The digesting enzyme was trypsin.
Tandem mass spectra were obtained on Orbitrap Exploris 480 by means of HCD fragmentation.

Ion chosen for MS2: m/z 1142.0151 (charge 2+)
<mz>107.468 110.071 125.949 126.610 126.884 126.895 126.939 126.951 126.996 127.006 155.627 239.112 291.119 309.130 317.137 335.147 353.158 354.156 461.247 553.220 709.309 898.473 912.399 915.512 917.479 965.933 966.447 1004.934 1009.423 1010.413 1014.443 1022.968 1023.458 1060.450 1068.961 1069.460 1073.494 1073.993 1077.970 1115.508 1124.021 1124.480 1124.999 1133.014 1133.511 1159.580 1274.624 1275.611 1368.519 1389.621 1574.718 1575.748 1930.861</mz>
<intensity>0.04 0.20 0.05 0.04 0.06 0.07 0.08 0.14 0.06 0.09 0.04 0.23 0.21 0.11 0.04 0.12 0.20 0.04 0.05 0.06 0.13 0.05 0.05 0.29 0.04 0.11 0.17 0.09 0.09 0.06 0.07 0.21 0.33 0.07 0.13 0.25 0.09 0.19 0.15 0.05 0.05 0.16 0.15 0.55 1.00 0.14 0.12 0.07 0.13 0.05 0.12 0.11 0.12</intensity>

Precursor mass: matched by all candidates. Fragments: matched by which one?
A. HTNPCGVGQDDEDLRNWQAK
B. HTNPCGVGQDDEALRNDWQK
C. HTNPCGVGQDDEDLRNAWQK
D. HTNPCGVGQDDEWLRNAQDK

The answer is C, HTNPCGVGQDDEDLRNAWQK. Matched fragment ions of the b and y series: 16 for A, 16 for B, 18 for C and 14 for D.

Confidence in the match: 99%
Fragment assignments: 110.071 immonium H, 239.112 b2, 335.147 b3-H2O, 353.158 b3, 461.247 y3, 553.220 b5, 709.309 b7, 898.473 y7-NH3, 915.512 y7, 965.933 y17++, 1004.934 b18++, 1009.423 b10, 1014.443 y18-NH3++, 1022.968 y18++, 1060.450 b19-NH3++, 1068.961 b19++, 1069.460 b19++ isotope, 1073.494 y19++, 1073.993 y19++ isotope, 1133.014 precursor-H2O++, 1133.511 precursor-NH3++, 1159.580 y9, 1274.624 y10, 1368.519 b13, 1389.621 y11, 1574.718 y13, 1930.861 y17